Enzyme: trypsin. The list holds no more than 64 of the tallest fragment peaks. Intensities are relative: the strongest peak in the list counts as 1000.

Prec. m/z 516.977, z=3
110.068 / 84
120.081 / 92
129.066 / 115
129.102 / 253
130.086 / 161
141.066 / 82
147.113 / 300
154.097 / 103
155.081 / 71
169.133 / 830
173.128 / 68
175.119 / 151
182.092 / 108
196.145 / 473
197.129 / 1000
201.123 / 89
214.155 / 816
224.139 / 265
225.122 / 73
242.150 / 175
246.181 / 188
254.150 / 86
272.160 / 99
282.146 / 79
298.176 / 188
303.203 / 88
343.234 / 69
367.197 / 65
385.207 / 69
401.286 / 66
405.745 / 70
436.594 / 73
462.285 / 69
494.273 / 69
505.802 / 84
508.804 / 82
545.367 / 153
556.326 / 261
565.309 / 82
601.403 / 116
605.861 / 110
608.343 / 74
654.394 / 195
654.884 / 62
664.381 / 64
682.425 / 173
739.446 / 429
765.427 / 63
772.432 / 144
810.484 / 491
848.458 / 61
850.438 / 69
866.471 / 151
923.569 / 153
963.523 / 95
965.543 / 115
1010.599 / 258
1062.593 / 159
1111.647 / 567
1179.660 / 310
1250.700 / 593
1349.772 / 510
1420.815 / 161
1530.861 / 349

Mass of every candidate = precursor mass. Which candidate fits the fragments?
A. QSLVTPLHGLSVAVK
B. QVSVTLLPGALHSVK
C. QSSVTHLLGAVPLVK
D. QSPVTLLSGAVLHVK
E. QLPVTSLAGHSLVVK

Option E. b and y ions that find a matching peak: 7 for A, 3 for B, 3 for C, 7 for D and 15 for E.

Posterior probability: 99%
Annotation: 147.113 [y1], 246.181 [y2], 173.128 [y3 2+], 545.367 [y5], 682.425 [y6], 405.745 [y8 2+], 923.569 [y9], 462.285 [y9 2+], 1010.599 [y10], 505.802 [y10 2+], 1111.647 [y11], 556.326 [y11 2+], 605.861 [y12 2+], 654.394 [y13 2+], 436.594 [y13 3+], 242.150 [b2], 129.102 [y1-H2O], 130.086 [y1-NH3], 224.139 [b2-H2O], 225.122 [b2-NH3], 608.343 [b6-H2O], 214.155 [a2], 129.066 [int(AG)], 169.133 [int(PV-CO)], 197.129 [int(PV)], 201.123 [int(VT)], 254.150 [int(SLA-H2O)], 272.160 [int(SLA)], 298.176 [int(PVT)], 385.207 [int(PVTS)]